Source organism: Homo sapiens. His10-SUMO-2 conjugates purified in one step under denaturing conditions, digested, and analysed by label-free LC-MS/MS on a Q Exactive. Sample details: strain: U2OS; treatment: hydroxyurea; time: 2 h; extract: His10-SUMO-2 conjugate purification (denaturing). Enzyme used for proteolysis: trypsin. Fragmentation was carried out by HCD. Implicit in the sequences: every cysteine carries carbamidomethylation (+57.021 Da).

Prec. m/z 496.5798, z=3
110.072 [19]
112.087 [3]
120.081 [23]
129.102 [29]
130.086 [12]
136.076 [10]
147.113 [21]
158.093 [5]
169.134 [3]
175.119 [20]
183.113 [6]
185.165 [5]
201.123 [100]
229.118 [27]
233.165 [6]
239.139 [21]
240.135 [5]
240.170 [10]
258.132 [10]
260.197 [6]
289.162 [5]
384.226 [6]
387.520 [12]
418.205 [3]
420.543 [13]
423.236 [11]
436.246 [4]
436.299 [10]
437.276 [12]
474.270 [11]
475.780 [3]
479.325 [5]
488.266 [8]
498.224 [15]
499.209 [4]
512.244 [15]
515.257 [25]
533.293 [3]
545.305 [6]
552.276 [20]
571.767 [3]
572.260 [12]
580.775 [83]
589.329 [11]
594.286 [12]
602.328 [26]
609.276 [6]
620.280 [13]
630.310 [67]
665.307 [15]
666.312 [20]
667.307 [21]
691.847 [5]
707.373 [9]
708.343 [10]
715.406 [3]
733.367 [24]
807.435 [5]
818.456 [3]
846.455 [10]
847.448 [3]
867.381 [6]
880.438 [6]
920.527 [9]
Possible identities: {"DLVHREADEFTR": "almost certain, 99%"}
Modified residues: none
Molecular formula: C63H98N20O22
Monoisotopic mass: 1486.7165 Da
Protein: Teneurin-3 (TENM3, Q9P273)
Position in protein: 65-76
Neutral mass: 1486.718 Da
Order not fixed by the main ion series: D1-L2, E6-A7, F10-T11
Marked peaks: {"H immonium": 110.072, "R-NH3 immonium": 112.087, "F immonium": 120.081, "y1-NH3": 158.093, "y1": 175.119, "a2": 201.123, "b2": 229.118, "y9^3+": 387.520, "y10^3+": 420.543, "y3": 423.236, "y8^2+": 512.244, "y4": 552.276, "y9-H2O^2+": 571.767, "y9-NH3^2+": 572.260, "y9^2+": 580.775, "y10^2+": 630.310, "y5": 667.307, "b6-NH3": 733.367, "y7": 867.381}